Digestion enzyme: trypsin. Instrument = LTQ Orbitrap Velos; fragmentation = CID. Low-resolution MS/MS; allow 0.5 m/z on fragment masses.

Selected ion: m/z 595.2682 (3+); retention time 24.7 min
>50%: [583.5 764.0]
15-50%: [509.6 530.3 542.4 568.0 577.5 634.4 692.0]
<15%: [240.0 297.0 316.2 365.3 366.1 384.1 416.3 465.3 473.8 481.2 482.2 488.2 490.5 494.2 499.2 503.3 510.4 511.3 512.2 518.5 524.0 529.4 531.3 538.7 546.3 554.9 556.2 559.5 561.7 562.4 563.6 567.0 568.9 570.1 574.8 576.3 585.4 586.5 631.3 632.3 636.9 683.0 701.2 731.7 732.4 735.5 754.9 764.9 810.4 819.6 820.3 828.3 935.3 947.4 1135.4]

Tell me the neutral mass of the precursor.
1782.783 Da, obtained as 3 × (m/z − 1.00728).

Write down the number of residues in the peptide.
16 residues long.

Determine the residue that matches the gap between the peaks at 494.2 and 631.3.
With a residue mass of 137.1, histidine (H) matches the gap of 137.1.

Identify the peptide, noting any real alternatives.
1. EQGSDAIHDTVHEM[+15.9949]AK, 99%

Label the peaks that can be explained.
365.3 y3 | 416.3 y7(2+) | 473.8 y8(2+) | 494.2 y4 | 499.2 b5-H2O | 509.6 y14(3+) | 542.4 y9(2+) | 577.5 b11(2+) | 631.3 y5 | 632.3 y5 isotope | 634.4 y11(2+) | 692.0 y12(2+) | 735.5 y13(2+) | 764.0 y14(2+)

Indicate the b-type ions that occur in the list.
b11.

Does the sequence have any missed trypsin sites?
Zero missed sites.